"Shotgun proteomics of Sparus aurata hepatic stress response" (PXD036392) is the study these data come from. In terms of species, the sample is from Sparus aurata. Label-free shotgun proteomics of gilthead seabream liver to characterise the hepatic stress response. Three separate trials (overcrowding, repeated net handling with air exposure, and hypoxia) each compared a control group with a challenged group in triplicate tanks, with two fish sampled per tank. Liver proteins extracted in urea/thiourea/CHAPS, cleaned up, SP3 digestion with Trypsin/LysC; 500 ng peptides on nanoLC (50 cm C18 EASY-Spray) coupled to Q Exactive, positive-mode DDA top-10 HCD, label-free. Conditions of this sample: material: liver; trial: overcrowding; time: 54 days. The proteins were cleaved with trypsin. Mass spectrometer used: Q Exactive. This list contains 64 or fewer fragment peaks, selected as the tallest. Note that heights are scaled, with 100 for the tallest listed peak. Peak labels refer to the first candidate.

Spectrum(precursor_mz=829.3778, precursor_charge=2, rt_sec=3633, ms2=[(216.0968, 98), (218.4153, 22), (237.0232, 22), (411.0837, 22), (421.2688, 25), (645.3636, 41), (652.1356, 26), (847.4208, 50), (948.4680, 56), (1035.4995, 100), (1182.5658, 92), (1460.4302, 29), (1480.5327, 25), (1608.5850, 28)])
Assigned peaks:
1035.50 → y10
216.10 → b2
1182.57 → y11
948.47 → y9
847.42 → y8
645.36 → y6
Peptide candidates:
  SQMEFSTSDGQATLR - 90%
Monoisotopic mass: 1656.7413 Da
Precursor error: -0.2 ppm
Cleavages seen: 6 of 14
Order taken from the database: S1-Q2, M3-E4, S8-D9, G10-R15